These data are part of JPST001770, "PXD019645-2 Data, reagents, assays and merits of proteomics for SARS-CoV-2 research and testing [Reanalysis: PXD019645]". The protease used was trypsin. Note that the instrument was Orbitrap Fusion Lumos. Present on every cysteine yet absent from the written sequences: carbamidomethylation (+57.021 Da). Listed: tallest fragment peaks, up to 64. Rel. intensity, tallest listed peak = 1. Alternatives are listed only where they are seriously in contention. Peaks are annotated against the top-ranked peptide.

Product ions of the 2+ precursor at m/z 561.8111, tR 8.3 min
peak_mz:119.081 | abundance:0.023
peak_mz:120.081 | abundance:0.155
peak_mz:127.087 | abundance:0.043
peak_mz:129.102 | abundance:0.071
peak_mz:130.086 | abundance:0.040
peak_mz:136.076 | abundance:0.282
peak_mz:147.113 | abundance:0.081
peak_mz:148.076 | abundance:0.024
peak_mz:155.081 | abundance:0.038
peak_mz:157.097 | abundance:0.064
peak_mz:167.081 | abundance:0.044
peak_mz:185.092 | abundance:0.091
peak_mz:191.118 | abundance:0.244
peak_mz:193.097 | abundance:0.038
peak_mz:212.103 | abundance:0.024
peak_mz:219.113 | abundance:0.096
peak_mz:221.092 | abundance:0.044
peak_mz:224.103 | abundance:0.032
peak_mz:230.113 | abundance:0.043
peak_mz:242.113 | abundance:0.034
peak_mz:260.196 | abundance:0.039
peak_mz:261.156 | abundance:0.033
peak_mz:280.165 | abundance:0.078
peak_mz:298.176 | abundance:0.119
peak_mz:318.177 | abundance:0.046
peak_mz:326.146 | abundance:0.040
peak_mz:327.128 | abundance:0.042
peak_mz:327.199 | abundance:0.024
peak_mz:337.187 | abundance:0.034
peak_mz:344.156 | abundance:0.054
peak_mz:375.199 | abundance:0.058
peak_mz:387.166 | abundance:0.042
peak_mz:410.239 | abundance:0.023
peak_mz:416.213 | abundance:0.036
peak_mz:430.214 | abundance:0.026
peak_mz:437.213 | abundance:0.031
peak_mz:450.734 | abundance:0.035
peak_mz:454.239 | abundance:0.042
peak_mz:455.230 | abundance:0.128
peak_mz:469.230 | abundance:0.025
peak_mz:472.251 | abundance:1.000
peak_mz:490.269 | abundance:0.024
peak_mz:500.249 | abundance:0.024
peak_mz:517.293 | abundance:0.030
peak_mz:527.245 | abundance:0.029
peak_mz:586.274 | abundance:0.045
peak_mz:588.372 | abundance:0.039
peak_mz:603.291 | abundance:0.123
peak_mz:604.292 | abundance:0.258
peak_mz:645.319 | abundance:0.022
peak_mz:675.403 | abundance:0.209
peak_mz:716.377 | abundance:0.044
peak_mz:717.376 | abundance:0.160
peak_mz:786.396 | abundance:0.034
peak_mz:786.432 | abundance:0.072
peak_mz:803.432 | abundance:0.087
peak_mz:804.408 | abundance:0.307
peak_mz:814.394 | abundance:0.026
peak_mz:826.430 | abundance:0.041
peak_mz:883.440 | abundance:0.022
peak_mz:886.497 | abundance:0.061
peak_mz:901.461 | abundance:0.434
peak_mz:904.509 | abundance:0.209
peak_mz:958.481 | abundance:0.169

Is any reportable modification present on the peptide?
None.

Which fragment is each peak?
120.081  imm. F
129.102  y1-H2O+
130.086  y1-NH3+
147.113  y1+
191.118  a2+
219.113  b2+
260.196  y2+
416.213  STNL internal
588.372  y5+
675.403  y6+
786.432  y7-NH3+
886.497  y8-H2O+
904.509  y8+

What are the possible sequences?
AFTQSTNLIK, 99%

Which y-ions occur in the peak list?
y1, y2, y5, y6 and y8.